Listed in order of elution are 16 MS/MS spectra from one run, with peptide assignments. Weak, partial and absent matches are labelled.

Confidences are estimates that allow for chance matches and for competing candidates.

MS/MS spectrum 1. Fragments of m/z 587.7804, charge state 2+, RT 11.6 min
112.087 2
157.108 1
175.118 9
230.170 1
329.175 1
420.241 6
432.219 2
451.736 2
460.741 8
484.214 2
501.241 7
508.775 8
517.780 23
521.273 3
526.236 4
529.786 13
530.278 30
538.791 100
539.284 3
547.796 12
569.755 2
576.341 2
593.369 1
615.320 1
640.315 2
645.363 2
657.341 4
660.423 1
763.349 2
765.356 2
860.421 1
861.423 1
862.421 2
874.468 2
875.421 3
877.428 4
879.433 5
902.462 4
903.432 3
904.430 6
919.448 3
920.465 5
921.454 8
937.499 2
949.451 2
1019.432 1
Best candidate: [TMTpro]-DRS[Phospho]AEGR
Reliability: high
Chemical formula: C37[13C]7H77N14[15N]2O19P; Precursor mass error: -0.1 ppm; Protein match: F-box only protein 17 (Fbxo17, Q9QZM8); Location: 66-72; Species: Mus musculus
What each peak is: {"175.118": "y1", "432.219": "y4", "420.241": "b1", "576.341": "b2", "157.108": "y1-H2O", "501.241": "y5-H3PO4", "657.341": "y6-H3PO4", "329.175": "y6-H3PO4(2+)", "645.363": "b3-H3PO4", "902.462": "b6-H3PO4", "451.736": "b6-H3PO4(2+)", "538.791": "prec-H3PO4(2+)", "112.087": "R-NH3 immonium"}

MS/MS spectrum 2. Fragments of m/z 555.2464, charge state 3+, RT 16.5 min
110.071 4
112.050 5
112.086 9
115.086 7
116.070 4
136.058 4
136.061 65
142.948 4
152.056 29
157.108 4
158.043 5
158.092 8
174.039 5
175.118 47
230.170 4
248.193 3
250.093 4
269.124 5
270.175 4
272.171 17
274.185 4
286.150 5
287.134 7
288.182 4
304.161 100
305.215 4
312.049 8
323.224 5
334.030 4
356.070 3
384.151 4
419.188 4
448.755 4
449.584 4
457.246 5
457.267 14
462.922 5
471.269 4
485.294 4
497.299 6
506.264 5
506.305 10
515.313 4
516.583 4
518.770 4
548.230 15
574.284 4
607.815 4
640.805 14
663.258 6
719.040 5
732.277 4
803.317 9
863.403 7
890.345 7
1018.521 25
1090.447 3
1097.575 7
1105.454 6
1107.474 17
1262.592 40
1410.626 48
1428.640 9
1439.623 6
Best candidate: [TMTpro]-RNTSAS[Phospho]DEDER
Reliability: fairly high
Chemical formula: C55[13C]7H104N19[15N]2O30P; Precursor mass error: +0.2 ppm
What each peak is: {"175.118": "y1", "304.161": "y2", "419.188": "y3", "548.230": "y4", "663.258": "y5", "288.182": "b2(2+)", "157.108": "y1-H2O", "158.092": "y1-NH3", "286.150": "y2-H2O", "287.134": "y2-NH3", "732.277": "y6-H3PO4", "803.317": "y7-H3PO4", "890.345": "y8-H3PO4", "1018.521": "b7-H3PO4", "574.284": "b8-H3PO4(2+)", "1262.592": "b9-H3PO4", "112.086": "R-NH3 immonium", "305.215": "whole tag"}

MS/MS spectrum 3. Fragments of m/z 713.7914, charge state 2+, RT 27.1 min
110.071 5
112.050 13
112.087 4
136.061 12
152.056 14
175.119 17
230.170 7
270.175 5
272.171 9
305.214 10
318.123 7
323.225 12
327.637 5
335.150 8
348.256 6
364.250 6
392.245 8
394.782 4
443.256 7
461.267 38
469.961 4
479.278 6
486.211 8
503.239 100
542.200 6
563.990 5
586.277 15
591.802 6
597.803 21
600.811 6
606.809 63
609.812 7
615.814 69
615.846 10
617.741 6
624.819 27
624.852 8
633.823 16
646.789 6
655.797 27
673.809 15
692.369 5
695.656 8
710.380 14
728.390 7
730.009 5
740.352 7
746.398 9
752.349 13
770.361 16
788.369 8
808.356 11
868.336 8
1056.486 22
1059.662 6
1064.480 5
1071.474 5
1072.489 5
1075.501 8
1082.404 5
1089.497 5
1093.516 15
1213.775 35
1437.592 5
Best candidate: [TMTpro]-SS[Phospho]PST[Phospho]PAC[Carbamidomethyl]R
Reliability: fairly high
Chemical formula: C45[13C]7H90N14[15N]2O24P2S; Precursor mass error: -0.2 ppm; Protein match: Chromatin assembly factor 1 subunit A (Chaf1a, Q9QWF0); Location: 293-301; Species: Mus musculus
What each peak is: {"175.119": "y1", "335.150": "y2", "503.239": "y4", "868.336": "y7", "392.245": "b1", "318.123": "y2-NH3", "486.211": "y4-NH3", "586.277": "y5-H3PO4", "770.361": "y7-H3PO4", "461.267": "b2-H3PO4", "364.250": "a1", "112.087": "R-NH3 immonium", "305.214": "whole tag"}

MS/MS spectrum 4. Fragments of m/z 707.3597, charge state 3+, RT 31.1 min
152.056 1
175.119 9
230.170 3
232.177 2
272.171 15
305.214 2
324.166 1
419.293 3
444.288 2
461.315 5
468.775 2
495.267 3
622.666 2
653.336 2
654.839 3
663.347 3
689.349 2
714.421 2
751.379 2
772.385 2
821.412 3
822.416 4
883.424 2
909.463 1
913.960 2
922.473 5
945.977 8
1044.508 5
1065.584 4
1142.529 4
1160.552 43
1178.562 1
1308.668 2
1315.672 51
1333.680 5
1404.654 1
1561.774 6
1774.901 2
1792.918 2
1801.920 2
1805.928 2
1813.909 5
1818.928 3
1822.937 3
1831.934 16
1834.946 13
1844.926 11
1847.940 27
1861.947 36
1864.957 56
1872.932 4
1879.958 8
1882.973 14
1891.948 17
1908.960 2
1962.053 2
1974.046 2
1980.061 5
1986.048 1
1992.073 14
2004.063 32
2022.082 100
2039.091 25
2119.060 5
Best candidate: [TMTpro]-RPSS[Phospho]GGEEEEK[TMTpro]AR
Reliability: medium
Close rivals: [TMTpro]-RPS[Phospho]SGGEEEEK[TMTpro]AR [very low]
The site of the modification is ambiguous.
Protein match: Cell cycle and apoptosis regulator protein 2 (Ccar2, Q8VDP4); Location: 623-635; Species: Mus musculus
What each peak is for the leading candidate: {"175.119": "y1", "468.775": "y5(2+)", "1065.584": "y6", "1308.668": "y9", "654.839": "y9(2+)", "461.315": "b1", "689.349": "y10-H3PO4(2+)", "1561.774": "y12-H3PO4", "714.421": "b4-H3PO4", "305.214": "whole tag"}

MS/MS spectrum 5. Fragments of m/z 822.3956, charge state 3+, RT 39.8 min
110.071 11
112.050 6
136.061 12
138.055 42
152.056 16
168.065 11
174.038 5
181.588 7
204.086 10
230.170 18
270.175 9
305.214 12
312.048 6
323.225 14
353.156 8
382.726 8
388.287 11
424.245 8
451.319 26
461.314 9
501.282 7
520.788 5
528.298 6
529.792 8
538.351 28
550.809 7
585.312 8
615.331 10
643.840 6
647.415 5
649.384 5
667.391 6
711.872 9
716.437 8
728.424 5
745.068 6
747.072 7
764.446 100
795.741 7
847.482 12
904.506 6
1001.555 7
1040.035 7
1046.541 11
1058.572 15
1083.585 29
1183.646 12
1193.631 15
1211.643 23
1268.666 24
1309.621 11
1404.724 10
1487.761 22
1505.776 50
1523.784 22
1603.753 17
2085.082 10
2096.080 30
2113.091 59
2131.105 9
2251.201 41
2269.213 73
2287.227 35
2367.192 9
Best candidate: [TMTpro]-RVSS[Phospho]ETHQGPGT[Phospho]PESK[TMTpro]
Reliability: low
Close rivals: [TMTpro]-RVSSET[Phospho]HQGPGT[Phospho]PESK[TMTpro] [low]
The site of the modification is ambiguous.
Protein match: Nuclear mitotic apparatus protein 1 (Numa1, E9Q7G0); Location: 1971-1986; Species: Mus musculus
What each peak is for the leading candidate: {"451.319": "y1", "538.351": "y2", "667.391": "y3", "764.446": "y4", "382.726": "y4(2+)", "461.314": "b1", "647.415": "b3", "1309.621": "b8", "649.384": "y3-H2O", "847.482": "y5-H3PO4", "424.245": "y5-H3PO4(2+)", "904.506": "y6-H3PO4", "1001.555": "y7-H3PO4", "501.282": "y7-H3PO4(2+)", "1058.572": "y8-H3PO4", "529.792": "y8-H3PO4(2+)", "716.437": "b4-H3PO4", "1083.585": "b7-H3PO4", "1211.643": "b8-H3PO4", "1268.666": "b9-H3PO4", "711.872": "b11-H3PO4(2+)", "1603.753": "b12-H3PO4", "110.071": "H immonium", "305.214": "whole tag"}

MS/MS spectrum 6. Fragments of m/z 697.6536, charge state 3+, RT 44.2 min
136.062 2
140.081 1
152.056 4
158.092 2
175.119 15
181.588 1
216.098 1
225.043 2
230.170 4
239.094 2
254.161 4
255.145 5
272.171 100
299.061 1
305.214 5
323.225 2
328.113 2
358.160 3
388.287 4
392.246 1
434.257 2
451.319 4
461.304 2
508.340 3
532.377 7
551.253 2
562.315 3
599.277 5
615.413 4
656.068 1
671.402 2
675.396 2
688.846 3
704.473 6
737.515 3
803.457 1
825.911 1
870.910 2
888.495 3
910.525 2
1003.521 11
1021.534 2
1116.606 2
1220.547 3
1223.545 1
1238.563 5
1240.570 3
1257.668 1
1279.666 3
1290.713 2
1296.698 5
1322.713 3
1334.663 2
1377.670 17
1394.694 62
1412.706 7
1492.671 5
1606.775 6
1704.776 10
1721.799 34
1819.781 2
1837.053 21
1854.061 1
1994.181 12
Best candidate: [TMTpro]-SRS[Phospho]RDDLYDPDDPR
Reliability: fairly high
Chemical formula: C77[13C]7H133N24[15N]2O34P; Precursor mass error: -0.0 ppm; Protein match: Lipolysis-stimulated lipoprotein receptor (Lsr, Q99KG5); Location: 471-484; Species: Mus musculus
What each peak is: {"175.119": "y1", "272.171": "y2", "599.277": "y5", "392.246": "b1", "551.253": "b6(2+)", "1492.671": "b9", "1819.781": "b12", "158.092": "y1-NH3", "254.161": "y2-H2O", "255.145": "y2-NH3", "888.495": "b5-H3PO4", "1003.521": "b6-H3PO4", "1116.606": "b7-H3PO4", "1279.666": "b8-H3PO4", "1394.694": "b9-H3PO4", "1606.775": "b11-H3PO4", "1721.799": "b12-H3PO4", "328.113": "int(DPD)", "305.214": "whole tag"}

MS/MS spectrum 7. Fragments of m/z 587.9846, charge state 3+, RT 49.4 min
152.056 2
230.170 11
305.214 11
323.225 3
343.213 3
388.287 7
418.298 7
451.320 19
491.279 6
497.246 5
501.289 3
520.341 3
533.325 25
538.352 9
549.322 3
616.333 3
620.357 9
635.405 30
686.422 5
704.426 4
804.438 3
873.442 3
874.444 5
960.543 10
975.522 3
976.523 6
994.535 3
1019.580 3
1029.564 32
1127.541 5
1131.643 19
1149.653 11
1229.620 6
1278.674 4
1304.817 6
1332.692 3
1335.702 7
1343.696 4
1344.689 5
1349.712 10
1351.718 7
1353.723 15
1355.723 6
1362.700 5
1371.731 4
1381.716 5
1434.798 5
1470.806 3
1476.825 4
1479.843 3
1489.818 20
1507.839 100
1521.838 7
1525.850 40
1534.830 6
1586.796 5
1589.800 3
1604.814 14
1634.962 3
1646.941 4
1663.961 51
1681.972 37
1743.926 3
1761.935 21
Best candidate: [TMTpro]-LDSPSRS[Phospho]PSK[TMTpro]
Reliability: high
Chemical formula: C60[13C]14H127N16[15N]4O26P; Precursor mass error: +0.0 ppm; Protein match: Phospholipid transfer protein C2CD2L (C2cd2l, Q80X80); Location: 462-471; Species: Mus musculus
What each peak is: {"451.320": "y1", "538.352": "y2", "635.405": "y3", "1229.620": "y8", "418.298": "b1", "533.325": "b2", "620.357": "b3", "804.438": "b5", "960.543": "b6", "1127.541": "b7", "520.341": "y2-H2O", "704.426": "y4-H3PO4", "1131.643": "y8-H3PO4", "1029.564": "b7-H3PO4", "1761.935": "prec", "305.214": "whole tag"}

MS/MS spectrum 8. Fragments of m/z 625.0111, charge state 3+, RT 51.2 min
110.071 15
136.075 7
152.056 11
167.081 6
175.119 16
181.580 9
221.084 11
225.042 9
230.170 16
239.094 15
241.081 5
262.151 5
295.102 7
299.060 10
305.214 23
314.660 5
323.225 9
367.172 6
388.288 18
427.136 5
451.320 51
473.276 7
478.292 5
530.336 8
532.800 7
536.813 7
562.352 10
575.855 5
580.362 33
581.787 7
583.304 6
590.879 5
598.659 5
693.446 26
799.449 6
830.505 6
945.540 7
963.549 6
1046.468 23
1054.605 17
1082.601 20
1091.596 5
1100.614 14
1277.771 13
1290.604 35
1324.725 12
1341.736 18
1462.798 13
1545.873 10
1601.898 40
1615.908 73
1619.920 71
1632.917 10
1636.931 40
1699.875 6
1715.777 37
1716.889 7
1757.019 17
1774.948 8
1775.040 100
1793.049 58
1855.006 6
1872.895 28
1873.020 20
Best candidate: [TMTpro]-RS[Phospho]LTNSHLEK[TMTpro]
Reliability: fairly high
Chemical formula: C65[13C]14H136N19[15N]4O26P; Precursor mass error: -0.0 ppm; Protein match: Sodium-coupled neutral amino acid symporter 1 (Slc38a1, Q8K2P7); Location: 51-60; Species: Mus musculus
What each peak is: {"451.320": "y1", "580.362": "y2", "693.446": "y3", "830.505": "y4", "314.660": "b2(2+)", "562.352": "y2-H2O", "530.336": "b2-H3PO4", "945.540": "b6-H3PO4", "473.276": "b6-H3PO4(2+)", "1082.601": "b7-H3PO4", "581.787": "b7-H2O(2+)", "1324.725": "b9-H3PO4", "1873.020": "prec", "110.071": "H immonium", "305.214": "whole tag"}

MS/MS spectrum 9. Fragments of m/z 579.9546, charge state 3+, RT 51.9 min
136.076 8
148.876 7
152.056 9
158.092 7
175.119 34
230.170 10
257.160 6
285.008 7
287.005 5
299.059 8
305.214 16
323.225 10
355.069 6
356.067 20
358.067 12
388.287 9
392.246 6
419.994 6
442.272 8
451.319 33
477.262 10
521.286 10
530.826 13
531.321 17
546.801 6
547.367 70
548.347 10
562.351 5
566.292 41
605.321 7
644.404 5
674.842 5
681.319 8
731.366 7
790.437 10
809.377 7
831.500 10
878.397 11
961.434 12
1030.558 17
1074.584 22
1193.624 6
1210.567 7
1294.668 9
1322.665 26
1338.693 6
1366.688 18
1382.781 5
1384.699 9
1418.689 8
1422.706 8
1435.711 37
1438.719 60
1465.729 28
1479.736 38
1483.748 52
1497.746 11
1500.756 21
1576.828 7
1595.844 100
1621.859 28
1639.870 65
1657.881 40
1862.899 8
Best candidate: [TMTpro]-SRLTS[Phospho]QDYEVR
Reliability: fairly high
Close rivals: [TMTpro]-SRLT[Phospho]SQDYEVR [very low]
The site of the modification is ambiguous.
Chemical formula: C64[13C]7H118N19[15N]2O27P; Precursor mass error: +0.0 ppm; Protein match: Chromodomain-helicase-DNA-binding protein 8 (Chd8, Q09XV5); Location: 2036-2046; Species: Mus musculus
What each peak is for the leading candidate: {"175.119": "y1", "566.292": "y4", "681.319": "y5", "809.377": "y6", "392.246": "b1", "548.347": "b2", "158.092": "y1-NH3", "257.160": "y2-NH3", "878.397": "y7-H3PO4", "531.321": "b2-NH3", "644.404": "b3-NH3", "831.500": "b5-H3PO4", "1074.584": "b7-H3PO4", "1366.688": "b9-H3PO4", "136.076": "Y immonium", "305.214": "whole tag"}

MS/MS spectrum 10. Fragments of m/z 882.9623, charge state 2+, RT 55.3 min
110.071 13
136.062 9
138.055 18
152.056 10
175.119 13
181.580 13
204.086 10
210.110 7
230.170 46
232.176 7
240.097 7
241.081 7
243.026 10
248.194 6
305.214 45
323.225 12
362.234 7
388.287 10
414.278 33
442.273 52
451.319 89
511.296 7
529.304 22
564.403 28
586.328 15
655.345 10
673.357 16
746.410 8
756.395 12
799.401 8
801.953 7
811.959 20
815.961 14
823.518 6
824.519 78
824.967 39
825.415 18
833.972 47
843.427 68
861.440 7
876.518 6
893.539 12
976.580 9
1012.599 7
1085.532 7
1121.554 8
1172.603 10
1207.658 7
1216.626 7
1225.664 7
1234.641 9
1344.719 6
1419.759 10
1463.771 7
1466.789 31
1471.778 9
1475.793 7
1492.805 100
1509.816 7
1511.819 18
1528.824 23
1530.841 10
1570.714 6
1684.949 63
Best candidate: [TMTpro]-HSGSTS[Phospho]PYLK[TMTpro]
Reliability: fairly high
Chemical formula: C63[13C]14H124N15[15N]4O25P; Precursor mass error: -0.2 ppm; Protein match: Serine/arginine repetitive matrix protein 2 (Srrm2, Q8BTI8); Location: 959-968; Species: Mus musculus
What each peak is: {"451.319": "y1", "564.403": "y2", "824.519": "y4", "442.273": "b1", "529.304": "b2", "586.328": "b3", "673.357": "b4", "893.539": "y5-H3PO4", "1225.664": "y9-H3PO4", "511.296": "b2-H2O", "655.345": "b4-H2O", "756.395": "b5-H2O", "843.427": "b6-H3PO4", "1216.626": "b9-H3PO4", "414.278": "a1", "833.972": "prec-H3PO4(2+)", "110.071": "H immonium", "305.214": "whole tag"}

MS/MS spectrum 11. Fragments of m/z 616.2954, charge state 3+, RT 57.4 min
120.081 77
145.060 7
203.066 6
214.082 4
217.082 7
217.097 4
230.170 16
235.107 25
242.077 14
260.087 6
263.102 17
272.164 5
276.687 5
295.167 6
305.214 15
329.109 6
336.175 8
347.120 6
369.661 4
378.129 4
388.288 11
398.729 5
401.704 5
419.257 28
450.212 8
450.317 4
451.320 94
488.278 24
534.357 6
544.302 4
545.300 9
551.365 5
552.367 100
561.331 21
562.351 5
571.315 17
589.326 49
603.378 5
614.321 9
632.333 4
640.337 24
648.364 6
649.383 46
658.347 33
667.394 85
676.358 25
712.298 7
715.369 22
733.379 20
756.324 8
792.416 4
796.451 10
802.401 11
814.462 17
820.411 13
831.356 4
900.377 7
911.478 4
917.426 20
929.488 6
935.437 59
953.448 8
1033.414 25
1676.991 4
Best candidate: [TMTpro]-NS[Phospho]TSGSDFDTK[TMTpro]
Reliability: fairly high
Chemical formula: C62[13C]14H122N15[15N]4O31P; Precursor mass error: +0.0 ppm; Protein match: Transcriptional regulator ATRX (Atrx, Q61687); Location: 765-775; Species: Mus musculus
What each peak is: {"451.320": "y1", "552.367": "y2", "276.687": "y2(2+)", "667.394": "y3", "814.462": "y4", "929.488": "y5", "419.257": "b1", "831.356": "b5", "1033.414": "b7", "534.357": "y2-H2O", "649.383": "y3-H2O", "796.451": "y4-H2O", "398.729": "y4-H2O(2+)", "911.478": "y5-H2O", "488.278": "b2-H3PO4", "589.326": "b3-H3PO4", "676.358": "b4-H3PO4", "756.324": "b4-H2O", "733.379": "b5-H3PO4", "820.411": "b6-H3PO4", "900.377": "b6-H2O", "935.437": "b7-H3PO4", "145.060": "int(SG)", "203.066": "int(SD)", "217.082": "int(DT)", "235.107": "int(DF-CO)", "242.077": "int(GSD-H2O)", "260.087": "int(GSD)", "263.102": "int(DF)", "347.120": "int(SGSD)", "378.129": "int(DFD)", "120.081": "F immonium", "305.214": "whole tag"}

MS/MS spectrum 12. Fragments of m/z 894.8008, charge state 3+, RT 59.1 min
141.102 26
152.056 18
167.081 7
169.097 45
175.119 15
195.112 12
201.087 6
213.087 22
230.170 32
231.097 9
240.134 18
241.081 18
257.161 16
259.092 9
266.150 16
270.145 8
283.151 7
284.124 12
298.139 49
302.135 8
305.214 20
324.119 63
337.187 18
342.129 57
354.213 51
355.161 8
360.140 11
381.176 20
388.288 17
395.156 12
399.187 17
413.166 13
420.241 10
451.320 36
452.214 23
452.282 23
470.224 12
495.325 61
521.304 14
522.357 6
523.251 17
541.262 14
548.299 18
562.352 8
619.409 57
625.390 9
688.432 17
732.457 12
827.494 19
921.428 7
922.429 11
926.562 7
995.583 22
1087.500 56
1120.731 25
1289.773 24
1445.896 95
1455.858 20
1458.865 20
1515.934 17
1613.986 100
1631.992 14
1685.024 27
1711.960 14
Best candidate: [Acetyl]-SETAPAETAAPAPVEK[TMTpro]S[Phospho]PAK[TMTpro]
Reliability: high
Chemical formula: C102[13C]14H191N24[15N]4O41P; Precursor mass error: -0.2 ppm
What each peak is: {"451.320": "y1", "522.357": "y2", "619.409": "y3", "1711.960": "y10", "259.092": "b2", "360.140": "b3", "688.432": "y4-H3PO4", "1120.731": "y5-H3PO4", "625.390": "y6-H3PO4(2+)", "1445.896": "y8-H3PO4", "1613.986": "y10-H3PO4", "1685.024": "y11-H3PO4", "241.081": "b2-H2O", "342.129": "b3-H2O", "413.166": "b4-H2O", "231.097": "a2", "240.134": "int(APA)", "266.150": "int(PAP)", "270.145": "int(TAP)", "284.124": "int(ETA-H2O)", "298.139": "int(PAE)", "302.135": "int(ETA)", "337.187": "int(APAP)", "399.187": "int(ETAP)", "470.224": "int(PAETA)", "541.262": "int(PAETAA)", "926.562": "int(PAPVEK[TMTpro])", "305.214": "whole tag"}

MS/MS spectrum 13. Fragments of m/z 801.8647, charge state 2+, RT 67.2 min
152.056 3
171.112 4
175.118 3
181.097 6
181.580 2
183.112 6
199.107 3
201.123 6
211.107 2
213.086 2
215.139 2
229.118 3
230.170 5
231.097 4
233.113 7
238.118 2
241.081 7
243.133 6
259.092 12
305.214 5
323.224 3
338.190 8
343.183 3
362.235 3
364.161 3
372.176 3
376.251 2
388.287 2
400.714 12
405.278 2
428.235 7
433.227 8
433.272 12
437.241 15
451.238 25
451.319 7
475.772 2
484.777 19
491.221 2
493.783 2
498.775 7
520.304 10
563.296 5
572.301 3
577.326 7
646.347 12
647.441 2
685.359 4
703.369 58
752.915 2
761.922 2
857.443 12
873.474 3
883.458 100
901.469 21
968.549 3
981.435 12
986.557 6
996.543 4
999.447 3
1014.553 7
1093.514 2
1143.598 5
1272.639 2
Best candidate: [TMTpro]-GASGS[Phospho]GPTIEEVD
Reliability: high
Chemical formula: C57[13C]7H105N14[15N]2O29P; Precursor mass error: +0.1 ppm
What each peak is: {"233.113": "y2", "362.235": "b1", "433.272": "b2", "520.304": "b3", "577.326": "b4", "999.447": "b8", "646.347": "b5-H3PO4", "703.369": "b6-H3PO4", "901.469": "b8-H3PO4", "981.435": "b8-H2O", "1014.553": "b9-H3PO4", "1143.598": "b10-H3PO4", "1272.639": "b11-H3PO4", "405.278": "a2", "372.176": "int(IEE)", "305.214": "whole tag"}

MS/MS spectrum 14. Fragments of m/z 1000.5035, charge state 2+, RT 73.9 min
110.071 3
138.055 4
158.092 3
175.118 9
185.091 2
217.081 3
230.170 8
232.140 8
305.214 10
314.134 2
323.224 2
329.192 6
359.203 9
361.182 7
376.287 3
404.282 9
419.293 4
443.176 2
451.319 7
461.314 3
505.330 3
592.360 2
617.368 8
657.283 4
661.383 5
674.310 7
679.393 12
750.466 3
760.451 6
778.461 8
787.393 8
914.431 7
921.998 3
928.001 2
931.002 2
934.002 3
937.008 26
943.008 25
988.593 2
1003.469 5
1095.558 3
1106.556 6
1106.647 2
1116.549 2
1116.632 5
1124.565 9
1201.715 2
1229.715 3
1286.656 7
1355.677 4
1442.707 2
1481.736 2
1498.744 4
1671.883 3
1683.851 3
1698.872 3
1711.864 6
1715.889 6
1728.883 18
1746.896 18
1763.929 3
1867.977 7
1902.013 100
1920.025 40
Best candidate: [TMTpro]-VTSSVPLPSGGTSS[Phospho]PSR
Reliability: medium
Close rivals: [TMTpro]-VTSSVPLPSGGTS[Phospho]SPSR [very low]; [TMTpro]-VTSSVPLPSGGT[Phospho]SSPSR [very low]; [TMTpro]-VTSSVPLPS[Phospho]GGTSSPSR [very low]
The site of the modification is ambiguous.
Protein match: Sorting nexin-17 (Snx17, Q8BVL3); Location: 323-339; Species: Mus musculus
What each peak is for the leading candidate: {"175.118": "y1", "359.203": "y3", "404.282": "b1", "505.330": "b2", "592.360": "b3", "679.393": "b4", "778.461": "b5", "988.593": "b7", "1229.715": "b10", "158.092": "y1-NH3", "914.431": "y10-H3PO4", "1124.565": "y12-H3PO4", "1498.744": "y16-H3PO4", "661.383": "b4-H2O", "760.451": "b5-H2O", "376.287": "a1", "750.466": "a5", "1201.715": "a10", "305.214": "whole tag"}

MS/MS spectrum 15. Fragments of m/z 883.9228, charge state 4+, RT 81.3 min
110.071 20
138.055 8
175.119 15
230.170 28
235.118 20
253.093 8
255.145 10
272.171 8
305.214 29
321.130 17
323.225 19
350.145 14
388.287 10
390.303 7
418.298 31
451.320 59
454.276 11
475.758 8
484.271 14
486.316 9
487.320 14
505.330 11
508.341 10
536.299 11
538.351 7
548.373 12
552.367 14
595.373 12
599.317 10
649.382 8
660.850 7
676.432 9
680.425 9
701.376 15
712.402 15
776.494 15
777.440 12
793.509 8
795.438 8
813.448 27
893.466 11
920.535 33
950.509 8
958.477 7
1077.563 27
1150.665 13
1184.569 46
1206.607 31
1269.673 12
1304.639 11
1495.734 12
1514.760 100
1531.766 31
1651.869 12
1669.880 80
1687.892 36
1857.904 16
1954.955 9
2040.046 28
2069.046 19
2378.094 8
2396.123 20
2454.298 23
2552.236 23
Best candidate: [TMTpro]-SSGLQT[Phospho]PEC[Carbamidomethyl]LSREGS[Phospho]PIPHDPDLGSK[TMTpro]
Reliability: medium
Close rivals: [TMTpro]-SSGLQT[Phospho]PEC[Carbamidomethyl]LS[Phospho]REGSPIPHDPDLGSK[TMTpro] [very low]; [TMTpro]-SSGLQTPEC[Carbamidomethyl]LS[Phospho]REGS[Phospho]PIPHDPDLGSK[TMTpro] [very low]
The site of the modification is ambiguous.
Protein match: Forkhead box protein K1 (Foxk1, P42128); Location: 417-442; Species: Mus musculus
What each peak is for the leading candidate: {"451.320": "y1", "538.351": "y2", "595.373": "y3", "920.535": "y6", "1269.673": "y9", "536.299": "b3", "649.382": "b4", "777.440": "b5", "110.071": "H immonium", "305.214": "whole tag"}

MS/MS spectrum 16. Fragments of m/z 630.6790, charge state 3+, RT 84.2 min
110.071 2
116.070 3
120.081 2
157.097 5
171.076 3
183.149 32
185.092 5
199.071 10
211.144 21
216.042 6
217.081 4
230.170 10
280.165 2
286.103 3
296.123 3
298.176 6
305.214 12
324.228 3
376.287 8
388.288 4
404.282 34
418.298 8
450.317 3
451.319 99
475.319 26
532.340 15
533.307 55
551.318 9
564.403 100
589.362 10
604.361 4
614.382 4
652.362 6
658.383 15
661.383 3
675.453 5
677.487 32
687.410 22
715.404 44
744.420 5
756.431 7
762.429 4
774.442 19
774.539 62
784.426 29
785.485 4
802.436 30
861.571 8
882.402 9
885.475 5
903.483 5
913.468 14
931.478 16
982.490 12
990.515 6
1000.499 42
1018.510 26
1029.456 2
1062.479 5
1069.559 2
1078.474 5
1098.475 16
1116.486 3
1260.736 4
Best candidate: [TMTpro]-VAGGS[Phospho]GSESPLLK[TMTpro]
Reliability: high
Chemical formula: C67[13C]14H139N16[15N]4O28P; Precursor mass error: -0.2 ppm; Protein match: Phosphatidylserine synthase 2 (Ptdss2, Q9Z1X2); Location: 8-20; Species: Mus musculus
What each peak is: {"451.319": "y1", "564.403": "y2", "677.487": "y3", "774.539": "y4", "861.571": "y5", "404.282": "b1", "475.319": "b2", "532.340": "b3", "589.362": "b4", "1029.456": "b8", "1116.486": "b9", "658.383": "b5-H3PO4", "715.404": "b6-H3PO4", "802.436": "b7-H3PO4", "882.402": "b7-H2O", "931.478": "b8-H3PO4", "1018.510": "b9-H3PO4", "1098.475": "b9-H2O", "376.287": "a1", "157.097": "int(SP-CO)", "183.149": "int(PL-CO)", "185.092": "int(SP)", "199.071": "int(SE-H2O)", "211.144": "int(PL)", "217.081": "int(SE)", "280.165": "int(SPL-H2O)", "298.176": "int(SPL)", "324.228": "int(PLL)", "305.214": "whole tag"}

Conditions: The material is from Mus musculus. Protein cleavage by trypsin. MS/MS acquired on Orbitrap Fusion Lumos.